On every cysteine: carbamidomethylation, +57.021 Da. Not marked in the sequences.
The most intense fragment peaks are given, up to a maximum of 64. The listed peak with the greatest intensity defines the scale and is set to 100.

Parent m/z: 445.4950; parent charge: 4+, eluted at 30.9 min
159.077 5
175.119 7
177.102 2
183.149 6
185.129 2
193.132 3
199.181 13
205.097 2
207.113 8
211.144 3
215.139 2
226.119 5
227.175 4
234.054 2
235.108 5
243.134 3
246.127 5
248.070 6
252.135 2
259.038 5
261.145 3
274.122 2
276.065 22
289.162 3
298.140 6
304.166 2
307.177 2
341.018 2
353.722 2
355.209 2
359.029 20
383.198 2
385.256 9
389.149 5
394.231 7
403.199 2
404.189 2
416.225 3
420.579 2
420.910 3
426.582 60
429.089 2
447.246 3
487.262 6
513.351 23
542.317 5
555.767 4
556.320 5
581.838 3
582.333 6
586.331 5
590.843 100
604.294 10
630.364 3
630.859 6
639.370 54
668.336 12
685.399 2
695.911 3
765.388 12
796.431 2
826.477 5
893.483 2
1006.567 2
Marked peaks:
175.119,y1+
385.256,y3+
193.132,y3++
513.351,y4+
826.477,y7+
542.317,y9++
590.843,y10++
394.231,y10+++
639.370,y11++
426.582,y11+++
695.911,y12++
276.065,b2+
389.149,b3+
581.838,y10-H2O++
582.333,y10-NH3++
630.364,y11-H2O++
630.859,y11-NH3++
248.070,a2+
183.149,int(LP-CO)
199.181,int(IL-CO)
211.144,int(LP)
227.175,int(IL)
246.127,int(CI-CO)
274.122,int(CI)
355.209,int(PTR)
668.336,int(PTRPTD)
Likeliest peptide: DCILPPTRPTDKPLR
Confidence in the match: 0.99
Modifications: only the fixed ones
Molecular formula: C77H131N23O23S
Monoisotopic mass: 1777.9509 Da
Share of listed intensity explained: 71%
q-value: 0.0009
Observed mass: 1777.951 Da
Cleavage: one end was not made by the enzyme
Order not fixed by the main ion series: D1-C2, T7-R8, P9-D11, P13-L14

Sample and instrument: The sample was prepared from Homo sapiens. The study characterizes the extracellular matrix of primary liver cancers (hepatocellular carcinoma and cholangiocarcinoma) by decellularizing tumor and adjacent liver tissue and profiling the matrix proteome, alongside mechanical testing. Tumor and adjacent non-tumor matrix scaffolds from patients were analyzed by label-free proteomics, some with repeat injections. Proteolytic enzyme: trypsin. Instrument used: Orbitrap Fusion Lumos. Fragmentation used: HCD.